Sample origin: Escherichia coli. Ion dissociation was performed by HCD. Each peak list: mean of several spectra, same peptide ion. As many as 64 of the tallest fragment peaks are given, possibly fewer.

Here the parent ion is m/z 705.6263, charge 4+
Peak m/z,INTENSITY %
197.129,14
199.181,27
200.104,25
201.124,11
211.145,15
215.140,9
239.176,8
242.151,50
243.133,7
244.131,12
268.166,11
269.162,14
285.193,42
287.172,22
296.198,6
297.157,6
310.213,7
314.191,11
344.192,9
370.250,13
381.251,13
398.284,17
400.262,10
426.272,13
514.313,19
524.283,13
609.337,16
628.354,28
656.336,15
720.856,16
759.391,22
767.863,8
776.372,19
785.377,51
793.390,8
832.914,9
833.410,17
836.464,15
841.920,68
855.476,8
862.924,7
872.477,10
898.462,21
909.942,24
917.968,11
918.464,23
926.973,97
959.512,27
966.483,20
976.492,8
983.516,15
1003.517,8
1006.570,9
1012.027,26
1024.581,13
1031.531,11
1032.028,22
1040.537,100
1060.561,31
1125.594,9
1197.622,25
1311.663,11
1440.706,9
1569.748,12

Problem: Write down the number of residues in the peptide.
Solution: Number of residues: 29.

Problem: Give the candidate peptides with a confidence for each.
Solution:
1) IGAAIGSGIGGLGLIEENHTSLMNGGPRK: 0.99

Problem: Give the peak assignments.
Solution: {"y(5)": 514.31, "y(6)": 628.35, "y(7)": 759.39, "y(8)": 872.48, "y(9)": 959.51, "y(10)": 1060.56, "y(11)": 1197.62, "y(12)": 1311.66, "y(12) 2+": 656.34, "y(13)": 1440.71, "y(13) 2+": 720.86, "y(14)": 1569.75, "y(14) 2+": 785.38, "y(15) 2+": 841.92, "y(16) 2+": 898.46, "y(17) 2+": 926.97, "y(18) 2+": 983.52, "y(19) 2+": 1012.03, "y(20) 2+": 1040.54, "y(22) 2+": 1125.59, "b(3)": 242.15, "b(5)": 426.27, "b(13)": 1024.58, "y(14)-H2O 2+": 776.37, "y(15)-H2O 2+": 832.91, "y(15)-NH3 2+": 833.41, "y(17)-H2O 2+": 917.97, "y(17)-NH3 2+": 918.46, "y(19)-NH3 2+": 1003.52, "y(20)-H2O 2+": 1031.53, "y(20)-NH3 2+": 1032.03, "b(8)-H2O": 609.34, "b(13)-H2O": 1006.57, "a(5)": 398.28, "GAA internal": 200.10, "SL internal": 201.12, "IE-CO internal": 215.14, "IE internal": 243.13}

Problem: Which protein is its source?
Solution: 3-oxoacyl-[acyl-carrier-protein] synthase 2 (fabF, P0AAI5), residues 101 to 129.